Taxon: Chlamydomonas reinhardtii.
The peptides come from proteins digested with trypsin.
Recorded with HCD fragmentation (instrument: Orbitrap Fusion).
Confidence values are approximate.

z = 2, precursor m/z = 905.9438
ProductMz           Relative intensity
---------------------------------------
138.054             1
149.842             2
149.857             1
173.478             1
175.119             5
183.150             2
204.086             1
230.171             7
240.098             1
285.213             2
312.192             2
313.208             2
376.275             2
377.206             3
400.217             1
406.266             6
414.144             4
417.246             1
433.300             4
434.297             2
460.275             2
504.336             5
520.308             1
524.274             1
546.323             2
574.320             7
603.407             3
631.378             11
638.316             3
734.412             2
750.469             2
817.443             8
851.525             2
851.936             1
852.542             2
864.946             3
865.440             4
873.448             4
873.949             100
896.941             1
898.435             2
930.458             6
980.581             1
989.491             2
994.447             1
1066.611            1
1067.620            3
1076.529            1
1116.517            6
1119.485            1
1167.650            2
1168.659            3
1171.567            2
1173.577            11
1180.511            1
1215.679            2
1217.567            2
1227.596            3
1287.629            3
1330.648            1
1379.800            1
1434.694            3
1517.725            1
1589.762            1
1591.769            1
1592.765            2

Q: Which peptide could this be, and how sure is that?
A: {"(+229.16)-M(+15.99)FNPSGDADTILER": "99%"}

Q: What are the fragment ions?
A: {"175.119": "y(1)", "230.171": "intact tag", "377.206": "b(1)", "400.217": "y(3)-NH3", "417.246": "y(3)", "460.275": "b(2)-CH4SO", "524.274": "b(2)", "574.320": "b(3)-CH4SO", "631.378": "y(5)", "638.316": "b(3)", "817.443": "y(7)", "873.949": "precursor-CH4SO(2+)", "896.941": "precursor-H2O(2+)", "930.458": "b(7)-CH4SO", "989.491": "y(9)", "994.447": "b(7)", "1076.529": "y(10)", "1116.517": "b(9)-CH4SO", "1173.577": "y(11)", "1180.511": "b(9)", "1217.567": "b(10)-CH4SO", "1287.629": "y(12)", "1330.648": "b(11)-CH4SO", "1434.694": "y(13)"}

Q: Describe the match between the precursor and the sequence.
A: The m/z calculates to 905.9458, so the error is -2.2 ppm.

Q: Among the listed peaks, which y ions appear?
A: y1, y3, y5, y7, y9, y10, y11, y12 and y13.

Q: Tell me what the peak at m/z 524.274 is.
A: The annotation at m/z 524.274 is b(2), which stands for the first 2 residues (MF), charge 1+.